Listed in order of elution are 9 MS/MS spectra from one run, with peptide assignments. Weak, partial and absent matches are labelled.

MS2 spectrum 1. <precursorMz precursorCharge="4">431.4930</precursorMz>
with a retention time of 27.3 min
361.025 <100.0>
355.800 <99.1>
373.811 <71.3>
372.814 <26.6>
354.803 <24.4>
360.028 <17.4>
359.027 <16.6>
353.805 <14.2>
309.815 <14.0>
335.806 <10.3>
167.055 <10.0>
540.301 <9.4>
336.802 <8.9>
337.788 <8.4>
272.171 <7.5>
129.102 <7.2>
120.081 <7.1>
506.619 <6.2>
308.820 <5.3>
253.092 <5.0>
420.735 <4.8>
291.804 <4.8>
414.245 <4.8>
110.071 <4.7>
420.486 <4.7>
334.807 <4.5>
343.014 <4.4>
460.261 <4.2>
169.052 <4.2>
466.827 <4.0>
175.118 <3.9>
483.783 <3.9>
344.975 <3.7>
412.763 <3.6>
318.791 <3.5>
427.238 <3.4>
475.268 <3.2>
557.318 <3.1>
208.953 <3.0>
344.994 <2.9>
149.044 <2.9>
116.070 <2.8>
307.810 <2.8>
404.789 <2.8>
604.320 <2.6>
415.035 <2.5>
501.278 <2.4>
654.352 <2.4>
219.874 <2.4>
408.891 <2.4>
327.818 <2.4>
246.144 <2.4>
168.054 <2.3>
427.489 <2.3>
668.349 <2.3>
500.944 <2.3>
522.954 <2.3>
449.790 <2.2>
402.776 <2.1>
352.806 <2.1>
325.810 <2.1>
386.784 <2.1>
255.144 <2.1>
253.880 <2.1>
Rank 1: STRFTFRTARQVPR (prob. 90%)
Elemental formula: C75H123N27O20
Cleavages seen: 5 of 13
Organism: Homo sapiens
Assignments:
120.081  imm. F
175.118  y1+
255.144  y2-NH3+
272.171  y2+
408.891  b10+++
414.245  y7++
427.238  p-NH3++++
427.489  p-NH3++++ M+1
460.261  y11+++
483.783  y8-NH3++
557.318  y9-NH3++
604.320  b10-NH3++
668.349  b11-NH3++

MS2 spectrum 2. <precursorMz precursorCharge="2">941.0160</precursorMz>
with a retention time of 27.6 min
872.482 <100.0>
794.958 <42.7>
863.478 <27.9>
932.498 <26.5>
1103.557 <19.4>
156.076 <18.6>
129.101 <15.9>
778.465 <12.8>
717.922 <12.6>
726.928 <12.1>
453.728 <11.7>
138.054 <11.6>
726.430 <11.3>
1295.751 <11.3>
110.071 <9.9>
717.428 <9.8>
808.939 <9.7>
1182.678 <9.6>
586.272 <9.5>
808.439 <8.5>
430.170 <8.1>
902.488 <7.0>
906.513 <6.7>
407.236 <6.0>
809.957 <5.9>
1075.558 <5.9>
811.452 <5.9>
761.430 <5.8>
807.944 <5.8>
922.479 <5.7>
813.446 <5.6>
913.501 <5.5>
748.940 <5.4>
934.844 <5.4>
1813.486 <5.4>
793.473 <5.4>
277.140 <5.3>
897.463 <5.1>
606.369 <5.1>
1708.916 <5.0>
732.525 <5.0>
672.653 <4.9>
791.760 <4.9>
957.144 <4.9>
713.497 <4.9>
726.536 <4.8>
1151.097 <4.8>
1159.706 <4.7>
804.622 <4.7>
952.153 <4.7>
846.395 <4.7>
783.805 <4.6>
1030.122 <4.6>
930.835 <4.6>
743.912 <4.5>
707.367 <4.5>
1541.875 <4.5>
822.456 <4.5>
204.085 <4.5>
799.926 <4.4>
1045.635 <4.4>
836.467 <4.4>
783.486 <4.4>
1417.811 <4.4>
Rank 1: YEHRIYLQPGRLAKH (prob. 99%)
Elemental formula: C86H133N27O21
Cleavages seen: 7 of 14
Organism: Homo sapiens
Assignments:
110.071  imm. H
156.076  y1+
430.170  b3+
586.272  b4+
707.367  b11++
717.922  y12-NH3++
726.430  y12++
726.928  y12++ M+1
761.430  y7-NH3+
778.465  y7+
794.958  y13++
863.478  b14++
932.498  p-NH3++
1075.558  a8+
1103.557  b8+
1182.678  y10+
1295.751  y11+
1708.916  b14-NH3+

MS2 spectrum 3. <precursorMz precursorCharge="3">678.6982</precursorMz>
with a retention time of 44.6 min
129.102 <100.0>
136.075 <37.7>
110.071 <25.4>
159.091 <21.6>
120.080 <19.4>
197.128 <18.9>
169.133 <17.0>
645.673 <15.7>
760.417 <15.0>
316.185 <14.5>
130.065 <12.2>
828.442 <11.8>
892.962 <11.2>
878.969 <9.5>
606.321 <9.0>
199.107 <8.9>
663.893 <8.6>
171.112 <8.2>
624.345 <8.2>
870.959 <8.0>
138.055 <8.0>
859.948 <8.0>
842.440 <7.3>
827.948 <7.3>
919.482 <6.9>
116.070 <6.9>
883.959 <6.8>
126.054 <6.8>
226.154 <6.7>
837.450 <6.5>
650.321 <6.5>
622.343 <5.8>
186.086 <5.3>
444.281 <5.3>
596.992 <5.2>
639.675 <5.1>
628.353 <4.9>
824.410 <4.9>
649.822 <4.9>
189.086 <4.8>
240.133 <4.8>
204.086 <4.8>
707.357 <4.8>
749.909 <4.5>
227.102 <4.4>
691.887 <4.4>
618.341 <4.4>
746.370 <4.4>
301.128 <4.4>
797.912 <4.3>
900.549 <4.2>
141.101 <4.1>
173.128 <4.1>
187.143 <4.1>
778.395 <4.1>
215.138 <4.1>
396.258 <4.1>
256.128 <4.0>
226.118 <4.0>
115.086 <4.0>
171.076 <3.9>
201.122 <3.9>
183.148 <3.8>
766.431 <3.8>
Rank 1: VPTGMKIM(ox)EMSAKGIKPVT (prob. 25%) or VPTGMKIMEM(ox)SAKGIKPVT (prob. 25%) or VPTGM(ox)KIMEMSAKGIKPVT (prob. 10%) or something unlisted (prob. 40%)
The site of the modification is ambiguous.
Assignments under the best match:
169.133  a2+
197.128  b2+
201.122  y2-H2O+
316.185  y3+
444.281  y4+
645.673  y18+++
859.948  b16++
900.549  y9+
919.482  y17++

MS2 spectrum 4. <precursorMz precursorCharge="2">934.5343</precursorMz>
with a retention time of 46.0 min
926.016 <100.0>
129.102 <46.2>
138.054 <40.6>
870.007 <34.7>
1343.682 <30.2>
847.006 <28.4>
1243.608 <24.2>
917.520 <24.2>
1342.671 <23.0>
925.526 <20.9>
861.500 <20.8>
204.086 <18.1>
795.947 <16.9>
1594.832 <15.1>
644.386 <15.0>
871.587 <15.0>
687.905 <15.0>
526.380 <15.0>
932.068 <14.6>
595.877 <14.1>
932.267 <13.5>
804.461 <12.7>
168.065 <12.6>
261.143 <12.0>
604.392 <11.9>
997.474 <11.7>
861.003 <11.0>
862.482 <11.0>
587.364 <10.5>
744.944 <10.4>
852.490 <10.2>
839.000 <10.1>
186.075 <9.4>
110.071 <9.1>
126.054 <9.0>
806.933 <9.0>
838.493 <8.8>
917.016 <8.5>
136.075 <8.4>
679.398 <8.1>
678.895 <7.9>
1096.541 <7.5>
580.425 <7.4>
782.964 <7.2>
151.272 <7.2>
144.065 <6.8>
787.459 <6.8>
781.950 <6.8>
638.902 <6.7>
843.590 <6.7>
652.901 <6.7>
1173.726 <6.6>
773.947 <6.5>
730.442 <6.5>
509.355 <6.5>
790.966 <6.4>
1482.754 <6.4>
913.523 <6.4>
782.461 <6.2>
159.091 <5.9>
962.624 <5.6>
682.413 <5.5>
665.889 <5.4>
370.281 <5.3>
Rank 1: KKLRVFVYRNSLCIE (prob. 99%)
Elemental formula: C85H142N24O21S
Cleavages seen: 9 of 14
Organism: Homo sapiens
Assignments:
136.075  imm. Y
261.143  y2+
370.281  b3+
509.355  b4-NH3+
526.380  b4+
587.364  b9-NH3++
595.877  b9++
644.386  b10-NH3++
652.901  b10++
687.905  b11-NH3++
795.947  b13-NH3++
804.461  b13++
843.590  a7+
852.490  b14-NH3++
861.003  b14++
861.500  b14++ M+1
871.587  b7+
925.526  p-H2O++
926.016  p-NH3++
997.474  y8+
1096.541  y9+
1173.726  b9-NH3+
1243.608  y10+
1342.671  y11+
1343.682  y11+ M+1
1594.832  y13-NH3+

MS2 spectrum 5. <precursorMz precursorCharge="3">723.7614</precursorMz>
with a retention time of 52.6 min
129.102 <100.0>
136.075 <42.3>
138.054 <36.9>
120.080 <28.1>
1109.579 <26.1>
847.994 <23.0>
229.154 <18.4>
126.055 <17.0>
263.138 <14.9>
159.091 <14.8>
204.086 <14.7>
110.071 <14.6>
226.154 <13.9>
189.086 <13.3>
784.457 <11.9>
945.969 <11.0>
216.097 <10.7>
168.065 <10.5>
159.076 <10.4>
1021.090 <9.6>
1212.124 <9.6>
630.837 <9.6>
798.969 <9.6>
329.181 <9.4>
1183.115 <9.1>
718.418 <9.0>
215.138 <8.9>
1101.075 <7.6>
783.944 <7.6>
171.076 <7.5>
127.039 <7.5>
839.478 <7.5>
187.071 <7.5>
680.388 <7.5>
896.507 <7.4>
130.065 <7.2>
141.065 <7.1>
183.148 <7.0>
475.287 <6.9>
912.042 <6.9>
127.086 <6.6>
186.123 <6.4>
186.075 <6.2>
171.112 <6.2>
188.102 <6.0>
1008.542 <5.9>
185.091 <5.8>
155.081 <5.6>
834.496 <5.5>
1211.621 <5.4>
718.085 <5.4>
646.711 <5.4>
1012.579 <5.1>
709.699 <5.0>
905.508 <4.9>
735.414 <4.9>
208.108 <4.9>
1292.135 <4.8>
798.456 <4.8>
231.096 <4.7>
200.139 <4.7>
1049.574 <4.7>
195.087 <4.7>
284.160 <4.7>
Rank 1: KPSGHLFFRKLGNLVKNTL (prob. 90%)
Elemental formula: C101H165N29O24
Cleavages seen: 5 of 18
Organism: Homo sapiens
Assignments:
110.071  imm. H
120.080  imm. F
215.138  y2-H2O+
226.154  b2+
329.181  y3-H2O+
475.287  y4+
718.085  p-NH3+++
718.418  p-NH3+++ M+1
784.457  y7-NH3+
798.456  b14++
839.478  b15-NH3++
847.994  b15++
912.042  b16++
1012.579  y18-NH3++
1021.090  y18++

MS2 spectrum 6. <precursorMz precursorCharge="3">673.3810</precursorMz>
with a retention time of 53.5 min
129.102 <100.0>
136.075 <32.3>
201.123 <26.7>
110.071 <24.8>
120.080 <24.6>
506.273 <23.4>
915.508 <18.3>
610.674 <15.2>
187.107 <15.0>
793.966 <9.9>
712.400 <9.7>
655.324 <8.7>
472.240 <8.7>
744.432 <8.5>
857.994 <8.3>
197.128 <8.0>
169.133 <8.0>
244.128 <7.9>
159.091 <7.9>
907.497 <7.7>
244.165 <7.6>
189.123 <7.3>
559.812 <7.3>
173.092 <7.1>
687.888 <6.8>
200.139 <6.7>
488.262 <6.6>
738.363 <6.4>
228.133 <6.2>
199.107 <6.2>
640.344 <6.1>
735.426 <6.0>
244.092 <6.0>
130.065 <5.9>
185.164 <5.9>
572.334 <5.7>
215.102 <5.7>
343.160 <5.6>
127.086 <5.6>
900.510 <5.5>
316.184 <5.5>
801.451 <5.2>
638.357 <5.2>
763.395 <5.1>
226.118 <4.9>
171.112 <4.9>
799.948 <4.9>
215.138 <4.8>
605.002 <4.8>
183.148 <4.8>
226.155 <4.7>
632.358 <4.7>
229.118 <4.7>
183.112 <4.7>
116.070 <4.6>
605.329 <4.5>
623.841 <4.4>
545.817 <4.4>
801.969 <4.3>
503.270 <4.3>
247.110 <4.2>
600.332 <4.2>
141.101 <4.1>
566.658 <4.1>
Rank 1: DLKDKYKNIGAKLVQDVA (prob. 99%)
Elemental formula: C90H152N24O28
Cleavages seen: 12 of 17
Organism: Homo sapiens
Assignments:
136.075  imm. Y
171.112  y2-H2O+
189.123  y2+
201.123  a2+
229.118  b2+
343.160  internal-VQD
472.240  b4+
503.270  b8++
559.812  b9++
572.334  a5+
600.332  b5+
623.841  b11++
687.888  b12++
735.426  b13-H2O++
744.432  b13++
763.395  b6+
793.966  b14++
857.994  b15++
900.510  y9+
915.508  b16++

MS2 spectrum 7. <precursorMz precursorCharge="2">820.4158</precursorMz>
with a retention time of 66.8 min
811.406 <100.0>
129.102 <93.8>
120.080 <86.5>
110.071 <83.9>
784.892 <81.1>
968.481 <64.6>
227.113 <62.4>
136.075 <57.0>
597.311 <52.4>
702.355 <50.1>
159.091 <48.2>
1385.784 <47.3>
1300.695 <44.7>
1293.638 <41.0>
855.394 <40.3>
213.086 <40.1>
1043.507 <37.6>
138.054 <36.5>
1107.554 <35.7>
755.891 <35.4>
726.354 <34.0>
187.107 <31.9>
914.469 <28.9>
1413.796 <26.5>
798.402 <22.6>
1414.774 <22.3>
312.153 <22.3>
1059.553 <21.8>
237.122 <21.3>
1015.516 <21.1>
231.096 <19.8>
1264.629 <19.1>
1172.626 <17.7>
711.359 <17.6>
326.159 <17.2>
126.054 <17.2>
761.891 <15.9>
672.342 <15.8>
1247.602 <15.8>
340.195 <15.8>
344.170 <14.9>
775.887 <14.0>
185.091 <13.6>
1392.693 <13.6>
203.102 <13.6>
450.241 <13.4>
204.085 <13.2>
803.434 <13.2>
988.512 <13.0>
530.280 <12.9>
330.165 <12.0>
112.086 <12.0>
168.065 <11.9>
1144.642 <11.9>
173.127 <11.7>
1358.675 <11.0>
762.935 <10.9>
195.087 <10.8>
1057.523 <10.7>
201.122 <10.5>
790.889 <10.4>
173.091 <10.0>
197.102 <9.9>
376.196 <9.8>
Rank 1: ETVWRLEEFGRFA (prob. 99%)
Elemental formula: C76H110N20O21
Cleavages seen: 11 of 12
Organism: Homo sapiens
Assignments:
112.086  imm. R-NH3
120.080  imm. F
159.091  imm. W
173.127  internal-TV-CO
201.122  internal-TV
203.102  a2+
213.086  b2-H2O+
231.096  b2+
237.122  y2+
312.153  b3-H2O+
330.165  b3+
376.196  y3-NH3+
450.241  y4+
597.311  y5+
672.342  b5+
702.355  b11++
726.354  y6+
755.891  y12++
775.887  b12++
811.406  p-H2O++
855.394  y7+
914.469  b7+
968.481  y8+
1015.516  a8+
1043.507  b8+
1107.554  y9-NH3+
1247.602  b10+
1293.638  y10-NH3+
1392.693  y11-NH3+

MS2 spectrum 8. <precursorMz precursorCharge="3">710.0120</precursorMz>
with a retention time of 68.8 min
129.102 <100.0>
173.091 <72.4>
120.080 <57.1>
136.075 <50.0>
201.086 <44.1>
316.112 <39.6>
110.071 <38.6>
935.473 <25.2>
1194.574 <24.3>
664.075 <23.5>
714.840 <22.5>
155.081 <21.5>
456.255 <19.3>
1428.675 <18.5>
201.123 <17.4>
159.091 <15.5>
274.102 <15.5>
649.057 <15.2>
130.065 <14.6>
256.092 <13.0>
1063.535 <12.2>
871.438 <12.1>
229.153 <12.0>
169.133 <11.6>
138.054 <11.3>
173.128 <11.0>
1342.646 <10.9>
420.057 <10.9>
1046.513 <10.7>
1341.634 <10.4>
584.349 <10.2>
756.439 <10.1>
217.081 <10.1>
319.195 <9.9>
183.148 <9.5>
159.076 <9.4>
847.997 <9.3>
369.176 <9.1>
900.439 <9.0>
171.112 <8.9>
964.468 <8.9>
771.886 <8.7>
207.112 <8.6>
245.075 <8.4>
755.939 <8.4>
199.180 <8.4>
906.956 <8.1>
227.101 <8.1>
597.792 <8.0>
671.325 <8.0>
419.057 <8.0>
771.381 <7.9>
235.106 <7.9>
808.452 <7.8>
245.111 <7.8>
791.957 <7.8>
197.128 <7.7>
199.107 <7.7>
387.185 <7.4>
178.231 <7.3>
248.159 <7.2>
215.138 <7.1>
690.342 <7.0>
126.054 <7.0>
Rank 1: AEDASLLSFMQGYMKHATK (prob. 99%)
Elemental formula: C93H146N24O29S2
Cleavages seen: 13 of 18
Organism: Homo sapiens
Assignments:
110.071  imm. H
120.080  imm. F
129.102  y1-H2O+
136.075  imm. Y
159.076  internal-AS
173.091  a2+
173.128  internal-SL-CO
201.086  b2+
201.123  internal-SL
207.112  internal-SF-CO
217.081  internal-ED-CO
235.106  internal-SF
245.075  internal-ED
248.159  y2+
256.092  internal-DAS-H2O
274.102  internal-DAS
316.112  b3+
319.195  y3+
387.185  internal-DASL
456.255  y4+
584.349  y5+
597.792  y10++
671.325  y11++
714.840  y12++
771.381  y13++
771.886  y13++ M+1
871.438  y15++
906.956  y16++
935.473  y8+
964.468  y17++
1046.513  y9-NH3+
1063.535  y9+
1194.574  y10+
1341.634  y11+
1342.646  y11+ M+1
1428.675  y12+

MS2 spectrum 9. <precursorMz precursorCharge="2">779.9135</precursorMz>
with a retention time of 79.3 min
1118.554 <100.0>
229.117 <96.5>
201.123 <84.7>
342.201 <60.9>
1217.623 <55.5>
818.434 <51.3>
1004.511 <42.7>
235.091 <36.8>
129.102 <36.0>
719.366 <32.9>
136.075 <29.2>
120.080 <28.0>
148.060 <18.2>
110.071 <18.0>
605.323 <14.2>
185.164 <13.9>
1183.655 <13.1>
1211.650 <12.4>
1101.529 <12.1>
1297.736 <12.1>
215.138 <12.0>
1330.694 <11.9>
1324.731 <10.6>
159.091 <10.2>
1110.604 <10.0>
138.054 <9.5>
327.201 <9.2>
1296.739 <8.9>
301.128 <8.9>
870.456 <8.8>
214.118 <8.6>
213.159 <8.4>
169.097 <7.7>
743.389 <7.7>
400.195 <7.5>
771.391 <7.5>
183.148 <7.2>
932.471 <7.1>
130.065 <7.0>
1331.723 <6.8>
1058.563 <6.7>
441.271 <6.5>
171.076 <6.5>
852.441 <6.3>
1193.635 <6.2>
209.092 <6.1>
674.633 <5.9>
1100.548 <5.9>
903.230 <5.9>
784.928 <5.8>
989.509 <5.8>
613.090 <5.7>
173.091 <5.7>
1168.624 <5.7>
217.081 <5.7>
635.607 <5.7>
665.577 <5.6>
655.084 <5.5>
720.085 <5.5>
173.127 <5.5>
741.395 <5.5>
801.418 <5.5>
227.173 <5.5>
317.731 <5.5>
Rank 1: DIIVNWVNRTLSE (prob. 99%)
Elemental formula: C69H111N19O22
Cleavages seen: 11 of 12
Organism: Homo sapiens
Assignments:
148.060  y1+
159.091  imm. W
185.164  internal-IV-CO
201.123  a2+
213.159  internal-IV
214.118  internal-VN
215.138  internal-TL
217.081  y2-H2O+
227.173  internal-II
229.117  b2+
235.091  y2+
301.128  internal-NW
327.201  internal-IVN
342.201  b3+
400.195  internal-VNW
441.271  b4+
605.323  y5+
719.366  y6+
741.395  b6+
771.391  p-NH3++
818.434  y7+
1004.511  y8+
1100.548  y9-H2O+
1101.529  y9-NH3+
1110.604  b9+
1118.554  y9+
1183.655  a10+
1193.635  b10-H2O+
1211.650  b10+
1217.623  y10+
1296.739  a11+
1297.736  a11+ M+1
1324.731  b11+
1330.694  y11+

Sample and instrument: The sample analysed here came from Homo sapiens. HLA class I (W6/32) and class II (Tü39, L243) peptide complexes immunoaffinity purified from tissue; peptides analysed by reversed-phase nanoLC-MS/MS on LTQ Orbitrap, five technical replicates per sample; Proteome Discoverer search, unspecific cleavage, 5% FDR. Sample conditions: material: tumor tissue; clinical group: clear cell renal cell carcinoma; extract: HLA class II peptides (Tü39 and L243 immunoprecipitation). The workflow contained no protease digestion step. Acquired on LTQ Orbitrap with HCD.